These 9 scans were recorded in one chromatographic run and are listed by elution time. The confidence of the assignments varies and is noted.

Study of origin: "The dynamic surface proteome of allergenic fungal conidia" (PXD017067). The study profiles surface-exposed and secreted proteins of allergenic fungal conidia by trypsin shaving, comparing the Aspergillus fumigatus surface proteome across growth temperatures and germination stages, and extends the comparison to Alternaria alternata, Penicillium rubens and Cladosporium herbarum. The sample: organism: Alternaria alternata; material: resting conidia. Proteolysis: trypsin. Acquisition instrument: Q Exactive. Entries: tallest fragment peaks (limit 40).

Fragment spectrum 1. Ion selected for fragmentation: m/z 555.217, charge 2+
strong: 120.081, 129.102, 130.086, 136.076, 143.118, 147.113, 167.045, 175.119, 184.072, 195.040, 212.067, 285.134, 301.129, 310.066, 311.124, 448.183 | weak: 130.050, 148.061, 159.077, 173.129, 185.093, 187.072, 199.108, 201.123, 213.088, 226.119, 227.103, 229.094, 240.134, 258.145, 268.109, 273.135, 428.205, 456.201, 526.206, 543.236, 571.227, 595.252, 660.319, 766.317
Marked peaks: 148.061 y1, 311.124 y2, 448.183 y3, 595.252 y4, 766.317 y6, 229.094 b2, 130.050 y1-H2O, 212.067 b2-NH3, 456.201 internal GNFH, 120.081 F immonium, 136.076 Y immonium
Possible sequences: {"NNDGNFHYE": "confident"}
Theoretical neutral mass: 1108.4210 Da | Cleavages seen: 6 of 8

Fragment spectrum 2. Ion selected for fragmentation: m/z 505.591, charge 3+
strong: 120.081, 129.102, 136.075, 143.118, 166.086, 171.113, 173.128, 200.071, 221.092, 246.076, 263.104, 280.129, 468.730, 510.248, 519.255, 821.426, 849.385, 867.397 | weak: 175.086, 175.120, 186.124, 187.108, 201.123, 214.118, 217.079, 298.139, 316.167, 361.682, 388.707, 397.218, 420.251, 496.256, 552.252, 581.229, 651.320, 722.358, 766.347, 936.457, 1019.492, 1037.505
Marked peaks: 166.086 y1, 280.129 y2, 171.113 b2, 722.358 b7, 361.682 b7²⁺, 821.426 b8, 936.457 b9, 468.730 b9²⁺, 1037.505 b10, 519.255 b10²⁺, 263.104 y2-NH3, 1019.492 b10-H2O, 510.248 b10-H2O²⁺, 143.118 a2, 173.128 internal TV-CO, 186.124 internal GK, 201.123 internal TV, 214.118 internal VN, 120.081 F immonium
Possible sequences: {"AVGKHNDVDTVVNF": "confident"}
Theoretical neutral mass: 1513.7525 Da | Cleavages seen: 7 of 13

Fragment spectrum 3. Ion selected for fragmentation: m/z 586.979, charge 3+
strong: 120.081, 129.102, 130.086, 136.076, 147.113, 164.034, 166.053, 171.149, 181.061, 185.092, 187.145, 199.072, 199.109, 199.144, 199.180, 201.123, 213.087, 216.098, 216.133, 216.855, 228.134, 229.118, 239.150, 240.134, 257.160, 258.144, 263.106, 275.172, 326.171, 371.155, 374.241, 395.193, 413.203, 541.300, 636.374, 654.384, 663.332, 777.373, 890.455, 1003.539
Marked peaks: 147.113 y1, 275.172 y2, 374.241 y3, 663.332 y6, 777.373 y7, 890.455 y8, 1003.539 y9, 216.098 b2, 129.102 y1-H2O, 130.086 y1-NH3, 257.160 y2-H2O, 258.144 y2-NH3, 199.072 b2-NH3, 326.171 internal PDL, 413.203 internal PDLS, 541.300 internal PDLSK, 654.384 internal PDLSKI
Possible sequences: {"SQPDLSKIINSSDVQK": "confident"}
Theoretical neutral mass: 1757.9159 Da | Cleavages seen: 8 of 15

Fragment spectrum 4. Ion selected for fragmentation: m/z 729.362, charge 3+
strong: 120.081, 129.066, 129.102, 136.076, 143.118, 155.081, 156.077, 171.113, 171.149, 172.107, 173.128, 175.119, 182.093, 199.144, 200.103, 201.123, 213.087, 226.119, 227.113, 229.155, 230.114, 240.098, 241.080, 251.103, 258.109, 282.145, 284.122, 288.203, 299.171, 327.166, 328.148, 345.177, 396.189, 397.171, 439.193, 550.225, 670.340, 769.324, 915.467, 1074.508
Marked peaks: 175.119 y1, 288.203 y2, 1074.508 y9, 171.113 b2, 143.118 a2, 136.076 Y immonium
Possible sequences: {"AVIQYDYEKAEDNEVELR with an M+2 precursor": "possible", "QAAEEHRPSTRSSNTTGSIR with an M+1 precursor": "unlikely"}

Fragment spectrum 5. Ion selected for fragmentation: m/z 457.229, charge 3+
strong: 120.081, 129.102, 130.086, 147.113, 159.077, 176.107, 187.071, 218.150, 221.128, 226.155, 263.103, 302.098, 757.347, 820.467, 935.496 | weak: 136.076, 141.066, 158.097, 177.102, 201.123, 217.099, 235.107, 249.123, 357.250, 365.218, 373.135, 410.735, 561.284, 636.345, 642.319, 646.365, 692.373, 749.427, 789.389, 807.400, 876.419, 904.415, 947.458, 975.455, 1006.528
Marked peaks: 147.113 y1, 218.150 y2, 365.218 y3, 636.345 y5, 749.427 y6, 820.467 y7, 410.735 y7²⁺, 935.496 y8, 1006.528 y9, 561.284 y10²⁺, 249.123 b2, 129.102 y1-H2O, 130.086 y1-NH3, 201.123 y2-NH3, 221.128 a2, 159.077 internal DA-CO, 187.071 internal DA, 235.107 internal FD-CO, 263.103 internal FD, 302.098 internal DAD, 373.135 internal DADA, 120.081 F immonium
Possible sequences: {"TFDADAIRDFAK": "confident"}
Theoretical neutral mass: 1368.6674 Da | Cleavages seen: 9 of 11

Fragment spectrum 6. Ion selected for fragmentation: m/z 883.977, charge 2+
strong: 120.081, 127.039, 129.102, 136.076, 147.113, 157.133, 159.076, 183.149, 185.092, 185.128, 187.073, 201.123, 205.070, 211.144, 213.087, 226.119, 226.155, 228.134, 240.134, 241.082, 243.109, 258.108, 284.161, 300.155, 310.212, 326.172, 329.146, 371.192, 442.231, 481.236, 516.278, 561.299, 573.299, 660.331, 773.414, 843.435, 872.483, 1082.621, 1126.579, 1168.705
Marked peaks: 147.113 y1, 516.278 y6, 573.299 y7, 660.331 y8, 773.414 y9, 872.483 y10, 1082.621 y12, 187.073 b2, 300.155 b3, 371.192 b4, 442.231 b5, 129.102 y1-H2O, 159.076 a2, 157.133 internal AL-CO, 183.149 internal PI-CO, 185.092 internal PS, 185.128 internal AL, 201.123 internal IS, 211.144 internal PI, 226.119 internal QP, 243.109 internal NQ, 310.212 internal PIV, 329.146 internal SGPS
Possible sequences: {"DALAANQPIVISGPSGAGK with an M+1 precursor": "confident"}
Theoretical neutral mass: 1764.9370 Da | Cleavages seen: 11 of 18

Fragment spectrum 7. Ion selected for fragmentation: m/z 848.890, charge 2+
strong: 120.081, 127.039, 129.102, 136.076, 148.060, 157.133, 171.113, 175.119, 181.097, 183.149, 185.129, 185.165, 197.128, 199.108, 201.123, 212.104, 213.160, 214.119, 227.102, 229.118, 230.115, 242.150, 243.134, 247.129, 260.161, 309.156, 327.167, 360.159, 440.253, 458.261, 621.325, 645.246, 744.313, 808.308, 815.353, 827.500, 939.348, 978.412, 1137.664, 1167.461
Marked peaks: 148.060 y1, 247.129 y2, 229.118 b2, 360.159 b3, 1167.461 b10, 201.123 a2, 136.076 Y immonium
Possible sequences: {"DIMYKNDDDGVAIVE": "likely"}

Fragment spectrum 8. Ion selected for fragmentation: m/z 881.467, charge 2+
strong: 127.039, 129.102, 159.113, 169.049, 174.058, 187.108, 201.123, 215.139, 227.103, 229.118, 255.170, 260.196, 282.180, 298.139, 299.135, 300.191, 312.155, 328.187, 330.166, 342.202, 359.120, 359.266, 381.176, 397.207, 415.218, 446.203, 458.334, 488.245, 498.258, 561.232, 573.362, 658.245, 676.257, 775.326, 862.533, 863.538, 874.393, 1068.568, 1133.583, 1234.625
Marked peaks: 260.196 y2, 359.266 y3, 458.334 y4, 573.362 y5, 1133.583 y10, 1234.625 y11, 187.108 b2, 300.191 b3, 415.218 b4, 129.102 y1-H2O, 282.180 b3-H2O, 397.207 b4-H2O, 159.113 a2, 201.123 internal ID-CO, 215.139 internal LT, 229.118 internal ID, 299.135 internal PSN, 312.155 internal DLT-H2O, 328.187 internal VID, 330.166 internal DLT, 342.202 internal IDL, 446.203 internal PSNF, 561.232 internal PSNFD, 676.257 internal PSNFDD
Possible sequences: {"SVIDLTPSNFDDVVLK": "confident"}
Theoretical neutral mass: 1760.9196 Da | Cleavages seen: 9 of 15

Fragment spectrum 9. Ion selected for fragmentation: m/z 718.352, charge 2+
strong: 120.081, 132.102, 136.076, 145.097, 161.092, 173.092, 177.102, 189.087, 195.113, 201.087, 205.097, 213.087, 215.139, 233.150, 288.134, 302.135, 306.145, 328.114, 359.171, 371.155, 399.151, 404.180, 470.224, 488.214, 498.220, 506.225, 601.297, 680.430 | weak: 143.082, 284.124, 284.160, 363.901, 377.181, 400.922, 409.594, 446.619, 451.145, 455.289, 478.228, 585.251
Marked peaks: 132.102 y1, 233.150 y2, 205.097 b2, 306.145 b3, 377.181 b4, 506.225 b5, 215.139 y2-H2O, 288.134 b3-H2O, 359.171 b4-H2O, 488.214 b5-H2O, 601.297 b6-H2O, 177.102 a2, 478.228 a5, 284.124 internal TAE-H2O, 302.135 internal TAE, 328.114 internal PDD, 399.151 internal PDDA, 498.220 internal PDDAV, 585.251 internal PDDAVS, 120.081 F immonium
Possible sequences: {"GFTAEIPDDAVSTL": "probable"}
Theoretical neutral mass: 1434.6878 Da | Cleavages seen: 6 of 13